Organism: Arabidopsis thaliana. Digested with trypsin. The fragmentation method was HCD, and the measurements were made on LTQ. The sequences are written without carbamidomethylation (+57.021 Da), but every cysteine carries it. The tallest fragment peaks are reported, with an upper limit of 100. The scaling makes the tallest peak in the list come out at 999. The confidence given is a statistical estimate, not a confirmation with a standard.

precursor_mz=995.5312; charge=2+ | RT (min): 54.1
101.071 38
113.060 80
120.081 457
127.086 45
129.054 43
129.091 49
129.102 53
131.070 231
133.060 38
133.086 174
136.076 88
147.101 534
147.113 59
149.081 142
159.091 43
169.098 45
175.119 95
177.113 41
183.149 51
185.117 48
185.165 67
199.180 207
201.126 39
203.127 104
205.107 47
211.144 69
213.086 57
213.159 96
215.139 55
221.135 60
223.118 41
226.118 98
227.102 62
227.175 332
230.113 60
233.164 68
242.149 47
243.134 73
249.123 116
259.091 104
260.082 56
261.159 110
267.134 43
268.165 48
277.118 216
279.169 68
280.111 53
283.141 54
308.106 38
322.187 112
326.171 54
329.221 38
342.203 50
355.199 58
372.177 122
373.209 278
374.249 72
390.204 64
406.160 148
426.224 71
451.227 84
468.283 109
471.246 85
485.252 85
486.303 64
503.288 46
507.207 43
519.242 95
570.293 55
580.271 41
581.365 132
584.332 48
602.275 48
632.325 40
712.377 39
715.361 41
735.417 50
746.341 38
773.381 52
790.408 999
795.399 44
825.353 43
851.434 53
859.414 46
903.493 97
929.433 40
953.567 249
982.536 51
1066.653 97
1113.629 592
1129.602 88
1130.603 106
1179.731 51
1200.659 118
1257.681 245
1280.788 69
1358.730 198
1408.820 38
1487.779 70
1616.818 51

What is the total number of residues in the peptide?
17 residues long.

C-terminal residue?
That is arginine (R).

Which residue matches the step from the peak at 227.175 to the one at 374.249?
Observed 147.074, residue mass 147.068, matched to phenylalanine (F).

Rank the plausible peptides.
ILFEETGSPLIPLEEFR (0.99)

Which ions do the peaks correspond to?
175.119 is y1, 322.187 is y2, 451.227 is y3, 580.271 is y4, 903.493 is y7, 1113.629 is y9, 1257.681 is y11, 1358.730 is y12, 1487.779 is y13, 1616.818 is y14, 227.175 is b2, 374.249 is b3, 503.288 is b4, 632.325 is b5, 790.408 is b7, 1200.659 is b11, 773.381 is y6-17, 715.361 is b6-18, 859.414 is b8-18, 199.180 is a2, 355.199 is int GSPL, 372.177 is int LEE, 390.204 is int LFE, 406.160 is int FEE, 507.207 is int FEET, 519.242 is int LFEE, 120.081 is imm(F)

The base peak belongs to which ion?
Peak m/z 790.408 -> b7: the first 7 residues (ILFEETG), charge 1+.

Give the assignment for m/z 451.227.
mz=451.227; ion=y3; description=the last 3 residues (EFR), charge 1+

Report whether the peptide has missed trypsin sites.
No site was missed.

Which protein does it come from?
AT3G03270 protein (HRU1, Q8LFK2), residues 51 to 67; number of other genes with the same peptide: 1.